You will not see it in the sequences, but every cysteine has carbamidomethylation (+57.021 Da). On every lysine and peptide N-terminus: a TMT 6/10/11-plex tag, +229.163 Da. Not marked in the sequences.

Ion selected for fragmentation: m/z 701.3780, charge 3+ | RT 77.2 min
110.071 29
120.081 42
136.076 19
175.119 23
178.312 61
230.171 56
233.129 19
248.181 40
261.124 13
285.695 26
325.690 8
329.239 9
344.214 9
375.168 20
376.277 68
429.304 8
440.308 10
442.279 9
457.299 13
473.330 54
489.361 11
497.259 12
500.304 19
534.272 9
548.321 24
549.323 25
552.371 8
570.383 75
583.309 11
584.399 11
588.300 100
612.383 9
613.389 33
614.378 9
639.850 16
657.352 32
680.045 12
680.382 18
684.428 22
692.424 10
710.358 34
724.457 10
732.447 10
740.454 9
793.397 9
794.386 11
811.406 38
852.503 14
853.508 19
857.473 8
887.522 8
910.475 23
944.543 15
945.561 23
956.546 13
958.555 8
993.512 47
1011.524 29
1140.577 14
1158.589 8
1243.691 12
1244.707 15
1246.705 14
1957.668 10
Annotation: 376.277 y1, 473.330 y2, 570.383 y3, 285.695 y3++, 684.428 y4, 944.543 y6, 710.358 b4, 811.406 b5, 910.475 b6, 1011.524 b7, 1158.589 b8, 552.371 y3-H2O, 793.397 b5-H2O, 993.512 b7-H2O, 1140.577 b8-H2O, 375.168 internal PYN, 120.081 imm. F, 136.076 imm. Y, 230.171 whole tag
Sequence: STYETVTFPYNPPK (0.99)
Mods: only the fixed ones
Chemical formula: C93[13C]8H150N18[15N]2O28
Calculated monoisotopic mass: 2101.1138 Da
Explained intensity: 43%
Cleavages seen: 9 of 13
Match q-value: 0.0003
Observed mass: 2101.112 Da

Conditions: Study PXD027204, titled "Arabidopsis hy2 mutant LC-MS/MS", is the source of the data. The sample derives from Arabidopsis thaliana. Experimental condition: strain: Col-4; material: seedlings; genotype: wild type; medium: half-strength Murashige and Skoog, 1% sucrose, agar; fraction: 5. Peptides were generated by digestion with trypsin. These are HCD spectra acquired on Orbitrap Fusion Lumos.